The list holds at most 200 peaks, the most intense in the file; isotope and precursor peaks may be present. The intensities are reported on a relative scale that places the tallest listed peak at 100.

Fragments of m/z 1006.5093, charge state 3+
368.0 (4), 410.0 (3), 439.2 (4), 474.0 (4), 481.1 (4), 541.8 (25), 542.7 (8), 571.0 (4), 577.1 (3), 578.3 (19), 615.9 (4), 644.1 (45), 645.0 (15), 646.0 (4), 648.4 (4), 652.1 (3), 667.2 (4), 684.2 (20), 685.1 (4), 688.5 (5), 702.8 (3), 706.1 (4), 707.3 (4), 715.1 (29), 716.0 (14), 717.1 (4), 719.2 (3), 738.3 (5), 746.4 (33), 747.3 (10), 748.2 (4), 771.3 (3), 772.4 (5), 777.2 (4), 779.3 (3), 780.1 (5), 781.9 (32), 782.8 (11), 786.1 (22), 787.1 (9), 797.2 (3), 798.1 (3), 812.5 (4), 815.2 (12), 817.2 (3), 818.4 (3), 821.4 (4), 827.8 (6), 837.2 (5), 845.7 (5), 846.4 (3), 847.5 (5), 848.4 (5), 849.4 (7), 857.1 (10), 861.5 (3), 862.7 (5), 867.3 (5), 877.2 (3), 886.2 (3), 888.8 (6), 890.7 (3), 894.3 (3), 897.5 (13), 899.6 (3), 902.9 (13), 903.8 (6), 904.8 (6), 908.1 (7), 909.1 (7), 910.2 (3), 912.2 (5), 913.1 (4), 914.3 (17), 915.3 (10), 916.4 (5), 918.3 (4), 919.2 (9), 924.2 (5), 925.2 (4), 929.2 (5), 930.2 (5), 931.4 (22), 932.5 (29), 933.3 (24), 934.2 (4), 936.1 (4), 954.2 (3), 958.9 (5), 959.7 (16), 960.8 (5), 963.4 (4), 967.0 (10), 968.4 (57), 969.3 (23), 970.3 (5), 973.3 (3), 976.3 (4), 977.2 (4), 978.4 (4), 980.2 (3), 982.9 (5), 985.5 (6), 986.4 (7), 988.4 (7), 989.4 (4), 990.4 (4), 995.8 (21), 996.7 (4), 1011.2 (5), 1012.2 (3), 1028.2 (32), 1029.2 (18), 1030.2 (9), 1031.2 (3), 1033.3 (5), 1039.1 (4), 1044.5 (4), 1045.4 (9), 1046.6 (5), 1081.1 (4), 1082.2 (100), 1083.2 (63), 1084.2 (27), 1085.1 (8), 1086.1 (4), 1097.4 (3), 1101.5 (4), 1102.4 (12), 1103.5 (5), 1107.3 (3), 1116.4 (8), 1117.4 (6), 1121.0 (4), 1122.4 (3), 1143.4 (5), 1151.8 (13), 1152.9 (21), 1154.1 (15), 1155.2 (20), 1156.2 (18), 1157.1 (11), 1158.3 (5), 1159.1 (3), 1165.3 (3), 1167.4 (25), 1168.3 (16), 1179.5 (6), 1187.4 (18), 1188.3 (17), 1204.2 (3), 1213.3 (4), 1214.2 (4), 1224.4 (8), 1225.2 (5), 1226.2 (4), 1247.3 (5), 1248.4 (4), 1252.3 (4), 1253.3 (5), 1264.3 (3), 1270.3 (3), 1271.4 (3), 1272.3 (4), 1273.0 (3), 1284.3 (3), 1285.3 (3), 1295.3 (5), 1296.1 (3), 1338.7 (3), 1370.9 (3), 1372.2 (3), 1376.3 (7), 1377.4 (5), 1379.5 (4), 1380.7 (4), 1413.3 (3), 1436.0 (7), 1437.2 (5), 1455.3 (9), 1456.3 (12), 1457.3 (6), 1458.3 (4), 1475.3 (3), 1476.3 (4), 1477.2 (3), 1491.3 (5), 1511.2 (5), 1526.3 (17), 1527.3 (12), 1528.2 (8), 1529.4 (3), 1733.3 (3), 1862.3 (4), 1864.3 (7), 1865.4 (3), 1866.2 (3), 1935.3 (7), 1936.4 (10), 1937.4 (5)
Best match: NVEDLIMNVGAGGGGAAPVAAAPAGAAAPAAEEK 99%
Molecular formula: C128H209N37O45S | Calculated mass: 3016.4924 Da | Precursor mass error: +4.5 ppm | Explained intensity: 44% | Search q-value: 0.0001 | Precursor neutral mass: 3016.506 Da | Order not fixed by the main ion series: N1-L5, P18-A20, P23-A24, P29-K34
Peak assignments: [(571.0, "b5"), (644.1, "y6"), (645.0, "y6 13C"), (684.2, "b6"), (685.1, "b6 13C"), (715.1, "y7"), (716.0, "y7 13C"), (746.4, "y17(2+)"), (781.9, "y18(2+)"), (786.1, "y8"), (787.1, "y8 13C"), (815.2, "b7"), (817.2, "y19(2+)"), (845.7, "y20(2+)"), (857.1, "y9"), (897.5, "b20(2+)"), (902.9, "y22(2+)"), (912.2, "b8-NH3"), (914.3, "y10"), (915.3, "y10 13C"), (929.2, "b8"), (931.4, "y23(2+)"), (967.0, "y24(2+)"), (968.4, "b22(2+)"), (995.8, "y25(2+)"), (1028.2, "b9"), (1029.2, "b9 13C"), (1045.4, "y26(2+)"), (1082.2, "y12"), (1083.2, "y12 13C"), (1102.4, "y27(2+)"), (1116.4, "b26(2+)"), (1151.8, "b27(2+)"), (1167.4, "y28(2+)"), (1187.4, "b28(2+)"), (1213.3, "b12"), (1214.2, "b12 13C"), (1224.4, "y14"), (1225.2, "y14 13C"), (1270.3, "b13"), (1455.3, "b16")]

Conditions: The sample was digested using trypsin. Method used for fragmentation: CID. Low-resolution MS/MS; allow 0.5 m/z on fragment masses.